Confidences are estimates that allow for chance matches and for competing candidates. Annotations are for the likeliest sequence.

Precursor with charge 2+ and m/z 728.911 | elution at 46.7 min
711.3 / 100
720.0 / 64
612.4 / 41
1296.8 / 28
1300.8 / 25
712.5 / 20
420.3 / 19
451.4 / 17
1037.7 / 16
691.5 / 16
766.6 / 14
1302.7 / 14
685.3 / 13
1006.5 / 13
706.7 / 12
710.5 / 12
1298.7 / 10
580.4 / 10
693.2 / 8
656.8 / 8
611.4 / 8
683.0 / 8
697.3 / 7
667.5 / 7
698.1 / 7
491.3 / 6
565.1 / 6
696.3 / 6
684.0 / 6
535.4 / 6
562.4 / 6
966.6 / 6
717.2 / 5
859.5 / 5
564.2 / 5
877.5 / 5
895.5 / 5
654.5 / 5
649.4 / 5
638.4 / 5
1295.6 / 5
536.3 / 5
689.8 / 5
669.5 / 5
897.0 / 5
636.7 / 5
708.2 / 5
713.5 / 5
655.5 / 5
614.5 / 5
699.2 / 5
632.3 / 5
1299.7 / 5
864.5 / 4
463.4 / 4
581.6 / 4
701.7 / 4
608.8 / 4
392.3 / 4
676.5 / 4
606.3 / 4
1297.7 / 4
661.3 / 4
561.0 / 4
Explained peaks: 451.4 = y1 +K[TMTpro] | 580.4 = y2 +E | 766.6 = y4 +SV | 895.5 = y5 +E | 966.6 = y6 +A | 1037.7 = y7 +A | 420.3 = b1 +[TMTpro]-D | 491.3 = b2 +A | 691.5 = b4 +AE | 1006.5 = b7 +SVE | 859.5 = b6-H2O | 392.3 = a1 | 463.4 = a2 | 720.0 = parent-H2O 2+ | 581.6 = y2 isotope
Suggested sequence: [TMTpro]-DAAESVEK[TMTpro] (very high, 98%)
Theoretical neutral mass: 1455.8066 Da | Bond coverage: 6 of 7 | Source protein: Microtubule-associated protein futsch (futsch, Q9W596)

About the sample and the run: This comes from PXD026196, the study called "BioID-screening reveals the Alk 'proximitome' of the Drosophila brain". This sample is of Drosophila melanogaster origin. Experimental condition: material: larval brain; extract: streptavidin pull-down of biotinylated proteins. The proteins had been digested by trypsin. Mass spectrometer: Orbitrap Fusion Lumos. Fragmentation method: CID. MS2 resolution: low (0.5 m/z tolerance).